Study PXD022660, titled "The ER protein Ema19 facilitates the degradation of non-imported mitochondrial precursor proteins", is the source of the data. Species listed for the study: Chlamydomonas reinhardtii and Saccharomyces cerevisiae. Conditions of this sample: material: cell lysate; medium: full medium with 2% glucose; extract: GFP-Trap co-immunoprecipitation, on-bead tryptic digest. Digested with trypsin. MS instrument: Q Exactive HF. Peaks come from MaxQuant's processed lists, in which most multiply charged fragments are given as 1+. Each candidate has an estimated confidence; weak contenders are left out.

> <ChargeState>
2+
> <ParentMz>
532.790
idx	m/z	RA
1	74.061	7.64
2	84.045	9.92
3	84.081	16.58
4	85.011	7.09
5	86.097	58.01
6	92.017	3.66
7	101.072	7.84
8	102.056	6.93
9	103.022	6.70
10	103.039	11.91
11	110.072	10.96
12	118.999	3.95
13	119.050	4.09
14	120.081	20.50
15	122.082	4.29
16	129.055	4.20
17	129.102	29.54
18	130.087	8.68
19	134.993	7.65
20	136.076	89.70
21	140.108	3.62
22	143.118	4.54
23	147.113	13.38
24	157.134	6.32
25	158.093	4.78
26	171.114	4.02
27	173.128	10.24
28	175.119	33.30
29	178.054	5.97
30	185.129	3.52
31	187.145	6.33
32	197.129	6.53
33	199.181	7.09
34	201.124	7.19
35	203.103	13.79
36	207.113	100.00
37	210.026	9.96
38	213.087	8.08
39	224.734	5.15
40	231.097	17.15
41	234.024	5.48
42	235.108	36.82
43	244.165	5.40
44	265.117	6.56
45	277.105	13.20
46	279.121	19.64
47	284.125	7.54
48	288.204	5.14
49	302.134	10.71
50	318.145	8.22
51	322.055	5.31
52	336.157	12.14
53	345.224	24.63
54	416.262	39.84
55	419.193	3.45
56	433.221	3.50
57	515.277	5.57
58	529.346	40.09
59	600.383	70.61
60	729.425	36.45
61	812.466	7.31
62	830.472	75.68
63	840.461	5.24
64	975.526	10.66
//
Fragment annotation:
y(1) 175.119
y(2) 288.204
y(3) 345.224
y(4) 416.262
y(5) 529.346
y(6) 600.383
y(7) 729.425
y(8) 830.472
b(2) 235.108
b(3) 336.157
y(1)-NH3 158.093
y(8)-H2O 812.466
y(9)-H2O 975.526
b(3)-H2O 318.145
a(2) 207.113
internal GL-CO 143.118
internal AL-CO 157.134
internal GL 171.114
internal AL 185.129
internal TE-CO 203.103
internal TE-H2O 213.087
internal TE 231.097
internal YT 265.117
internal TEA-H2O 284.125
internal TEA 302.134
Imm-T 74.061
Imm-E-H2O 84.045
Imm-L/I 86.097
Imm-E 102.056
Imm-Y 136.076
First choice: AYTEALAGLR
Est. probability: 0.99
Molecular formula: C47H77N13O15 | Explained intensity: 72% | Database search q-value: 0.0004 | Observed mass: 1063.565 Da | Residues whose order the peaks leave open: A1-Y2